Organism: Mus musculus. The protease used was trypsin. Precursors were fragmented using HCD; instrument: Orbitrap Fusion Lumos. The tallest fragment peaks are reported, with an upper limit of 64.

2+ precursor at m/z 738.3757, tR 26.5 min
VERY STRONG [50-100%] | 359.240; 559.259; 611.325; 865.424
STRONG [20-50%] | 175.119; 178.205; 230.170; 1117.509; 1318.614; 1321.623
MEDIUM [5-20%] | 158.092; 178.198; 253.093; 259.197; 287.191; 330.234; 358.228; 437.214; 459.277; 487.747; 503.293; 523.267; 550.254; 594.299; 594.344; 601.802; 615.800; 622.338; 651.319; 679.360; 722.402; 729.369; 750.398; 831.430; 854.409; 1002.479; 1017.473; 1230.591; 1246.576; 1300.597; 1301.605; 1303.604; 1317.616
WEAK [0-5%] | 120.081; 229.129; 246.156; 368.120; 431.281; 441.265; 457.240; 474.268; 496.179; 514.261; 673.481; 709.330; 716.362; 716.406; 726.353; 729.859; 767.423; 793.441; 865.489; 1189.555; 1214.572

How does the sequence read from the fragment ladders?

Precursor m/z = 738.3757, charge = 2+, neutral mass = 1474.737 Da.

y series read C-terminus first; origin at water plus a proton (19.018):
y1 175.119: +156.101 = R
y2 246.156: +71.037 = A
y3 359.240: +113.084 = L/I
y4 474.268: +115.028 = D
y5 611.325: +137.057 = H
y6 726.353: +115.028 = D
y? 854.409: +128.056 = tentatively Q, or A + G, order unknown
y? 1017.473: +163.064 = Y
y? 1189.555: +172.082 = tentatively A + T, order unknown
Last y -> MH+ (whole peptide): 286.19 = G with the terminal +229.16

The b series goes from the N-terminus, and its starting value is a proton (1.007):
b1 287.191: +286.184 = G with the terminal +229.16
b2 358.228: +71.037 = A
b3 459.277: +101.049 = T
b4 622.338: +163.061 = Y
b5 679.360: +57.022 = G
b6 750.398: +71.038 = A
b7 865.424: +115.026 = D
b8 1002.479: +137.055 = H
b9 1117.509: +115.030 = D
b10 1230.591: +113.082 = L/I
Subtracting water and the last b ion from MH+: 227.14 = tentatively A + R, or L/I + N, or Q + V, order unknown

With a calculated mass of 1474.737 Da, (+229.16)-GATYGADHDLAR is the matched peptide. The steps do not tell L from I, so the letters chosen there are not shown by the ladders.

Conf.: 99%
Peak assignments:
y(1)-NH3 158.092
y(1) 175.119
y(2)-NH3 229.129
cleaved tag 230.170
y(2) 246.156
int. DH 253.093
a(1) 259.197
b(1) 287.191
a(2) 330.234
b(2) 358.228
y(3) 359.240
int. DHD 368.120
a(3) 431.281
int. HDLA 437.214
b(3)-H2O 441.265
y(4)-NH3 457.240
b(3) 459.277
y(4) 474.268
b(9)-H2O²⁺ 550.254
b(9)²⁺ 559.259
y(5)-NH3 594.299
a(4) 594.344
y(5) 611.325
b(10)²⁺ 615.800
b(4) 622.338
b(11)²⁺ 651.319
b(5) 679.360
y(6)-NH3 709.330
a(6) 722.402
y(6) 726.353
precursor-H2O²⁺ 729.369
precursor-NH3²⁺ 729.859
b(6) 750.398
y(8) 854.409
b(7) 865.424
b(8) 1002.479
y(9) 1017.473
b(9) 1117.509
y(11) 1189.555
b(10) 1230.591